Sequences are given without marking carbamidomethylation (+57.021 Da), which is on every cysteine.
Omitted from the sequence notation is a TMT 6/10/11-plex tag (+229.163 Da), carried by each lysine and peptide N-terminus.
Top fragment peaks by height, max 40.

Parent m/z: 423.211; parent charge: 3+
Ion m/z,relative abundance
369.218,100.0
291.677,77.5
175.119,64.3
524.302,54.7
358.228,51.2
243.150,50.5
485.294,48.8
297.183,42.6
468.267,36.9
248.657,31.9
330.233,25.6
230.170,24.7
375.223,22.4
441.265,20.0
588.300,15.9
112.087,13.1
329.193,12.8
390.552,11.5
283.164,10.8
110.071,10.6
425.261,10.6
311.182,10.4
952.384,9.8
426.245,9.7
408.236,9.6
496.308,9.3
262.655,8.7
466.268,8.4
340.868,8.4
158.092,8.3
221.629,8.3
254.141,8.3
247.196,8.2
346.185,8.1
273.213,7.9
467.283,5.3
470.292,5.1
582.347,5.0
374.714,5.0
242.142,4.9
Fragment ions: y1 175.119, y4 485.294, y4++ 243.150, y5 582.347, y5++ 291.677, b1 358.228, y1-NH3 158.092, y4-H2O 467.283, y4-NH3 468.267, y5-NH3++ 283.164, b2-CH4SO 441.265, b3-H3PO4 588.300, a1 330.233, precursor-H3PO4+++ 390.552, PGR internal 311.182, PPGR internal 408.236, R-NH3 immonium 112.087, cleaved tag 230.170
Interpretation: QM[Oxidation]T[Phospho]PPGRR - high
Mods: oxidation on M2 and phosphorylation on T3
Calculated mass: 1266.6107 Da
Explained intensity: 55%
Protein: Uncharacterized protein (CHLRE_02g084150v5, A0A2K3E0P6)
Stretches of unproven order: M2-T3, P5-R7

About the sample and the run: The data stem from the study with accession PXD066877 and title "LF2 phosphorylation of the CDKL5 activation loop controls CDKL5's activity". Sampled organism(s): Chlamydomonas reinhardtii. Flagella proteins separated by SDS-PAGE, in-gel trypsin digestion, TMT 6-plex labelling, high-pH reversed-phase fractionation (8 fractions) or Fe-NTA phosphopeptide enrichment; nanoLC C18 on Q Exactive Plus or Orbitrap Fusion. Protease used: trypsin. Acquired with HCD fragmentation.